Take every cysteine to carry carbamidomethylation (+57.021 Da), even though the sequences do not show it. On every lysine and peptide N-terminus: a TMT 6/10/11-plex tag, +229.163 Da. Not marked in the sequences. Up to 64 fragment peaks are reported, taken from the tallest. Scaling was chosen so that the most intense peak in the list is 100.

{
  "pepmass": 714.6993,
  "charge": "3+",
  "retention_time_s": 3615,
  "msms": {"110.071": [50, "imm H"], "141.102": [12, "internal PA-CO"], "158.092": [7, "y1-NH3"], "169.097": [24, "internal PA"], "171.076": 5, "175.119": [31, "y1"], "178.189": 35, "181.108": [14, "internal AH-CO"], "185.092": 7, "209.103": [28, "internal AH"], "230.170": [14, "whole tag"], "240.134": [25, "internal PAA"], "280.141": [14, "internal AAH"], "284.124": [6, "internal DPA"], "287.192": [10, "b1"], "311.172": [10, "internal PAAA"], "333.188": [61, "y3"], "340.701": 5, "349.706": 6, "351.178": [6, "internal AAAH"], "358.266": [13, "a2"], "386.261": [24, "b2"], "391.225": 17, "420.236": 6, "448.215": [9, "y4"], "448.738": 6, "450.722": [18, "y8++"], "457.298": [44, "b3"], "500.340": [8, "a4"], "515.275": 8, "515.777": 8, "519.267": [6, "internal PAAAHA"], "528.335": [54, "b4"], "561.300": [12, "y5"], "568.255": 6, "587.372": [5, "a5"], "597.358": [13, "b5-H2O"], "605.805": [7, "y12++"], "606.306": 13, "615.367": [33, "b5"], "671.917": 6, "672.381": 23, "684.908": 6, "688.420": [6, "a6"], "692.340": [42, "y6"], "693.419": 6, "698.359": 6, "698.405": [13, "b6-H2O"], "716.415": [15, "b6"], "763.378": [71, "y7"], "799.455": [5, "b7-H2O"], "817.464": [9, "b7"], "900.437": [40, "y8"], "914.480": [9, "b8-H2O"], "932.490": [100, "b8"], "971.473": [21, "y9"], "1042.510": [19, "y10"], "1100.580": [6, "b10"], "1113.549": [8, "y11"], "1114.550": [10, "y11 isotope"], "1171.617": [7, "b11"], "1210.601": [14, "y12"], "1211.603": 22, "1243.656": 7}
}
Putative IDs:
  GVAASTTDPAAAHAMLDSAR (almost certain)
PTMs: only the fixed ones
Monoisotopic mass: 2141.0738 Da
Protein match: Talin-2 (TLN2, Q9Y4G6)
Location: 1139-1158
Species: Homo sapiens
Order taken from the database: S18-A19

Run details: Sample organism: Homo sapiens. Digestion: trypsin. The spectra come from Q Exactive, and fragmentation was by HCD.